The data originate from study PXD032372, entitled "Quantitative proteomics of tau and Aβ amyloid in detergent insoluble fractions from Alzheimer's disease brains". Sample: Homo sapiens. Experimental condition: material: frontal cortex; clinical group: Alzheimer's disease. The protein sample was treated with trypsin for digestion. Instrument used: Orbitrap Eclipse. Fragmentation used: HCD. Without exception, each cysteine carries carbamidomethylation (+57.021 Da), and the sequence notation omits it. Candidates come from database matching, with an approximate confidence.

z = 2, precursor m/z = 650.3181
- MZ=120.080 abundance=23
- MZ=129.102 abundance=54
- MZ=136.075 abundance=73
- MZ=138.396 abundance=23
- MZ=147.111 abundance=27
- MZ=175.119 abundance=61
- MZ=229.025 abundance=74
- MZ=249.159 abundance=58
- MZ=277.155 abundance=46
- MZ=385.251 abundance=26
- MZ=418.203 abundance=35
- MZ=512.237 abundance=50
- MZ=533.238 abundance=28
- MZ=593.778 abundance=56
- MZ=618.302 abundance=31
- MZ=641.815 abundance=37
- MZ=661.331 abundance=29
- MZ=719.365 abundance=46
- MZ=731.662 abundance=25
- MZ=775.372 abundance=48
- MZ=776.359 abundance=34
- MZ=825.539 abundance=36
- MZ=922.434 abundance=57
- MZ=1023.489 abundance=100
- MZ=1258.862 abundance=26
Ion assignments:
120.080  immonium F
136.075  immonium Y
175.119  y1
249.159  a2
277.155  b2
418.203  y3
512.237  y8^2
533.238  y4
593.778  y9^2
641.815  p-NH3^2
661.331  y5
775.372  y6
922.434  y7
1023.489  y8
Interpretation: IYTFNKDQDR
Assignment confidence: 0.99
Close rivals: nothing close
Mods: none
Chemical formula: C57H86N16O19
Monoisotopic mass: 1298.6255 Da
Error: -3.0 ppm
Matched intensity: 64%
Cleavages seen: 8 of 9
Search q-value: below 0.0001
From protein: UBX domain-containing protein 6 (UBXN6, Q9BZV1)
Taxon: Homo sapiens
Order not fixed by the main ion series: Q8-D9